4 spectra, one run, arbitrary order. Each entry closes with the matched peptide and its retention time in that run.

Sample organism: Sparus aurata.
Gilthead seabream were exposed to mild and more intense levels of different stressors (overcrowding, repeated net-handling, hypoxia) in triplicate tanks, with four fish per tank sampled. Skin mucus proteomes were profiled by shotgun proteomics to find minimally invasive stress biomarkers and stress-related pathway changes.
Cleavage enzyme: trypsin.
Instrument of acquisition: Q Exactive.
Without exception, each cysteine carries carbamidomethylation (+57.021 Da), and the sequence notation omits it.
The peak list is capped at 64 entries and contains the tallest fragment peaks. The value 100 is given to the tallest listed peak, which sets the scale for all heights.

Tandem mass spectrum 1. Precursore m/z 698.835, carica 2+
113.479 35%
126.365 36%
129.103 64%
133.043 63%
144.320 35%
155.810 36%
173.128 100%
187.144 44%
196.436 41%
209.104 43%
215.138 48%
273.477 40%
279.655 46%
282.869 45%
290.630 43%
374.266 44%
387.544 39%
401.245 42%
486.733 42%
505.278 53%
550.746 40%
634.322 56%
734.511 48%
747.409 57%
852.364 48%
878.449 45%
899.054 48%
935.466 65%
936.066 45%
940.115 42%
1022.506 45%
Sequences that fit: {"LTCSGMLEMVQK": "99%"}
Ions assigned: 505.278 is y4, 634.322 is y5 +E, 747.409 is y6 +L, 878.449 is y7 +M, 935.466 is y8 +G, 1022.506 is y9 +S, 215.138 is b2 +LT, 129.103 is y1-H2O, 187.144 is a2, 133.043 is immonium C(cam)
Recorded at 78.5 min

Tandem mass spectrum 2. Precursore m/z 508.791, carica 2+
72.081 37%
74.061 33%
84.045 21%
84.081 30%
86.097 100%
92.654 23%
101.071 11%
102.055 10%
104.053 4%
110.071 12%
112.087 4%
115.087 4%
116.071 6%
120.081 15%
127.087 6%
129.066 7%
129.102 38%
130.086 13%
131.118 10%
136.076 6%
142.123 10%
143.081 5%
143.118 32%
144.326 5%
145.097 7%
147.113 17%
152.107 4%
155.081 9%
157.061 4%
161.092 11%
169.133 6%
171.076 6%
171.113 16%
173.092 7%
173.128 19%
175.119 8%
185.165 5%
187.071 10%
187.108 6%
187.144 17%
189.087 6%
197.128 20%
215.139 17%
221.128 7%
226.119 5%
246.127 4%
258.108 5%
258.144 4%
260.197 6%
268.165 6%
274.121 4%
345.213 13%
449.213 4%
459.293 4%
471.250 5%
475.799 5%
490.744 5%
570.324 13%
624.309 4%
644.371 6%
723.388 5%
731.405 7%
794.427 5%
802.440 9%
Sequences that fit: {"LTASGGAAQLK": "99%"}
Ions assigned: 147.113 is y1 +K, 260.197 is y2 +L, 459.293 is y4 +AQ, 644.371 is y7 +GGA, 731.405 is y8 +S, 802.440 is y9 +A, 215.139 is b2 +LT, 129.102 is y1-H2O, 130.086 is y1-NH3, 570.324 is y6-NH3, 197.128 is b2-H2O, 268.165 is b3-H2O, 187.144 is a2, 74.061 is immonium T, 84.045 is immonium Q-NH3, 84.081 is immonium K-NH3, 86.097 is immonium L/I, 101.071 is immonium Q
Recorded at 23.1 min

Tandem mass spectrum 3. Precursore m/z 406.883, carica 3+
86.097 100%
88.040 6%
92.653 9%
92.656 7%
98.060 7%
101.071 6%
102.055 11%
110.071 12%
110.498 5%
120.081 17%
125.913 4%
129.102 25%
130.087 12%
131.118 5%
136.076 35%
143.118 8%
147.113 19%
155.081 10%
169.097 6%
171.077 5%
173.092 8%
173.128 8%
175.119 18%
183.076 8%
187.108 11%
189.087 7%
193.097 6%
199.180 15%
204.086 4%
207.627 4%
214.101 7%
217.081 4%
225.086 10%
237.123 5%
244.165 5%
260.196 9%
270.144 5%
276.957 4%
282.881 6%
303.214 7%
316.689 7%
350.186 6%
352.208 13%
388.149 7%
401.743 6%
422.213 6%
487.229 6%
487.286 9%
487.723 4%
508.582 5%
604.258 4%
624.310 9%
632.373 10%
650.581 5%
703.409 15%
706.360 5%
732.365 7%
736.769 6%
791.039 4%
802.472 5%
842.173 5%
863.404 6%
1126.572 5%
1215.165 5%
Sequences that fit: {"EATDVASEIKR": "99%"}
Ions assigned: 175.119 is y1 +R, 303.214 is y2 +K, 632.373 is y5 +SEI, 316.689 is y5++, 703.409 is y6 +A, 352.208 is y6++, 802.472 is y7 +V, 401.743 is y7++, 183.076 is b2-H2O, 102.055 is a1, 173.092 is a2, 86.097 is immonium L/I, 88.040 is immonium D
Recorded at 25.0 min

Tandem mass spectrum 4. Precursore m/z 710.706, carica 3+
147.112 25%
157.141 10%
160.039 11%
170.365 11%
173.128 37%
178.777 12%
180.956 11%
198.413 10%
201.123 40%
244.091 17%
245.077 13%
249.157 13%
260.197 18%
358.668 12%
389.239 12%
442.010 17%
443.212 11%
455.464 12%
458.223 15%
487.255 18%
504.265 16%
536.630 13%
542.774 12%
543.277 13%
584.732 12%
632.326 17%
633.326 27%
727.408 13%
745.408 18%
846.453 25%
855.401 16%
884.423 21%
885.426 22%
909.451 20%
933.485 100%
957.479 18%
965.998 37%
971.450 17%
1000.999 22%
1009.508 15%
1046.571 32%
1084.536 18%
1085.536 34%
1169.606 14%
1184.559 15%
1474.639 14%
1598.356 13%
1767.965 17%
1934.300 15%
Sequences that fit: {"LSLQERDNQLSTLQDELK": "99%"}
Ions assigned: 147.112 is y1 +K, 260.197 is y2 +L, 389.239 is y3 +E, 504.265 is y4 +D, 632.326 is y5 +Q, 745.408 is y6 +L, 846.453 is y7 +T, 933.485 is y8 +S, 1046.571 is y9 +L, 201.123 is b2 +LS, 727.408 is b6, 1084.536 is b9 +DNQ, 542.774 is b9++, 173.128 is a2, 244.091 is internal QD, 245.077 is internal DE, 458.223 is internal SLQE, 543.277 is b9++ iso1
Recorded at 87.5 min